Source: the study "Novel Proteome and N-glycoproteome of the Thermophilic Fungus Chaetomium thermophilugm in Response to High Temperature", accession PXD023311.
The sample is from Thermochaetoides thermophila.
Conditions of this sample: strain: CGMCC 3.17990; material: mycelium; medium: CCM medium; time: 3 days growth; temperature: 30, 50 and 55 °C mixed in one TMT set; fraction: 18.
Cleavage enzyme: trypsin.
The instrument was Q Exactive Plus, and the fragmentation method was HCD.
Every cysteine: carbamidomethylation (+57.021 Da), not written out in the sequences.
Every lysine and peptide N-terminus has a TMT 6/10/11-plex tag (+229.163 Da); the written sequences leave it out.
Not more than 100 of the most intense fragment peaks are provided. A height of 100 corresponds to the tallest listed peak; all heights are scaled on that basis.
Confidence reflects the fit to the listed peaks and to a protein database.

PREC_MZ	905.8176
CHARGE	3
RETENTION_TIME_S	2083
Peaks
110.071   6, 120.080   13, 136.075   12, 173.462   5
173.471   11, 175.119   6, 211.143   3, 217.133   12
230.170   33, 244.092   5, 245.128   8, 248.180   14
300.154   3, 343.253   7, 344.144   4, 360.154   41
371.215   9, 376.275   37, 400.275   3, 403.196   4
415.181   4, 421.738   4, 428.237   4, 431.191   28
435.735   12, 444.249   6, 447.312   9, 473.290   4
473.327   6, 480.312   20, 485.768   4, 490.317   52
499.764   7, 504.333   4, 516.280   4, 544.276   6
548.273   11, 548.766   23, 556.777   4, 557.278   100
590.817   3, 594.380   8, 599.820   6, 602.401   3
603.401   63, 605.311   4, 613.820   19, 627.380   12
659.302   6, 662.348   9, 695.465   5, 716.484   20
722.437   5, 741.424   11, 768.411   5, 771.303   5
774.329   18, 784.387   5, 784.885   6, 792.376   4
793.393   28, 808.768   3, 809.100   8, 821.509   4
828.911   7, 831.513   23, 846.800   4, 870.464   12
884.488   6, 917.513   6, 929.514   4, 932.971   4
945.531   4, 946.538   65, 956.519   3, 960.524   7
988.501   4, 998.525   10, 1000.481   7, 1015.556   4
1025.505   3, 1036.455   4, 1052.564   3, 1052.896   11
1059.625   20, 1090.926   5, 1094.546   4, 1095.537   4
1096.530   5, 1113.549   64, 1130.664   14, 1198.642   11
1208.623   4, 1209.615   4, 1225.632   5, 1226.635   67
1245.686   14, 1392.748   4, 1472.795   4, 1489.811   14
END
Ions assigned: 557.278 = b7^2+; 1226.635 = b8; 946.538 = y6; 1113.549 = b7; 603.401 = y3; 490.317 = y2; 360.154 = internal PFD; 376.275 = y1; 230.170 = whole tag; 431.191 = internal PFDA; 793.393 = b11^2+; 831.513 = y5; 548.766 = b7-NH3^2+; 1059.625 = y7; 480.312 = b2; 716.484 = y4; 613.820 = b8^2+; 1130.664 = y8; 1489.811 = y11; 1245.686 = y9; 120.080 = imm. F; 870.464 = b5; 217.133 = internal PF-CO; 435.735 = b5^2+; 627.380 = b3; 548.273 = b7-H2O^2+; 1198.642 = a8; 741.424 = b4; 998.525 = b6; 371.215 = b4^2+; 662.348 = b9^2+; 245.128 = internal PF; 828.911 = b12^2+; 343.253 = b1; 1000.481 = b15^2+; 499.764 = b6^2+; 544.276 = internal PFDAI; 659.302 = internal PFDAID; 110.071 = imm. H; 784.885 = b11-NH3^2+; 1096.530 = b7-NH3; 244.092 = internal NE; 784.387 = b11-H2O^2+; 1392.748 = y10; 1209.615 = b8-NH3; 473.290 = y2-NH3; 605.311 = b8-NH3^2+; 929.514 = y6-NH3; 344.144 = internal IDD; 1095.537 = b7-H2O; 415.181 = internal DAID; 1208.623 = b8-H2O; 300.154 = internal DAI; 211.143 = internal LP
Interpretation: LHFNEQDLPFDAIDDILNK
How sure: 99%
PTMs: only the fixed ones
Chemical formula: C118[13C]8H193N27[15N]2O37
Calculated mass: 2714.4321 Da
Mass error: -0.4 ppm
Explained intensity: 79%
Bonds covered: 18 of 18
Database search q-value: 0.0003
From protein: RNA helicase (Ski2)-like protein (CTHT_0011080, G0S0S6)
Position in protein: 12-30
Taxon: Chaetomium thermophilum
Measured neutral mass: 2714.431 Da
Order not shown by the fragments: none